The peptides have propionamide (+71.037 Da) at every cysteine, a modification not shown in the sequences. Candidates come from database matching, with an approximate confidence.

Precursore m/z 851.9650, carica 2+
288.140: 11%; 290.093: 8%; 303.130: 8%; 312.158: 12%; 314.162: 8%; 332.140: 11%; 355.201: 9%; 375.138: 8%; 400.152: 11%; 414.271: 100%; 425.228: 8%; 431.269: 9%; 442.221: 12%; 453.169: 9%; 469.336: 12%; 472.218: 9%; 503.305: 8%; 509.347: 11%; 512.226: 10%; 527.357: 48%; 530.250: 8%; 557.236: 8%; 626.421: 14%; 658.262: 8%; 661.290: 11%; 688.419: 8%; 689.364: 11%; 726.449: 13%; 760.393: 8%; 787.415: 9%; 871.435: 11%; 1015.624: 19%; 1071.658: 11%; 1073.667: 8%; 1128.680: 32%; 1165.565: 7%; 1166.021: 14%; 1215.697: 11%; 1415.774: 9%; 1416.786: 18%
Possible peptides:
- ICEASGGGAFLVLPLGK (fairly high)
Elemental formula: C77H127N19O22S; Share of listed intensity explained: 46%; Backbone bonds with an ion: 7 of 16; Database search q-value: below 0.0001; Protein: Coronin-1A (CORO1A, P31146); Location: 50-66; Specificity: one end was not made by the enzyme; Stretches of unproven order: I1-C2, E3-A4, G7-L11, P14-K17
Ion assignments: 414.271 y4+; 527.357 y5+ +L; 626.421 y6+ +V; 1071.658 y11+; 1128.680 y12+ +G; 1215.697 y13+ +S; 1415.774 y15+ +EA; 288.140 b2+ +IC; 557.236 b5-H2O+; 431.269 int(AFLV)

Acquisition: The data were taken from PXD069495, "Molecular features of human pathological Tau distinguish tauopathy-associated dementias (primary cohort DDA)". Sampled organism(s): Homo sapiens. The sample: material: cerebral cortex; clinical group: chronic traumatic encephalopathy; extract: sarkosyl-insoluble fraction. Peptides were generated by digestion with trypsin. What were the spectra measured on? timsTOF Pro.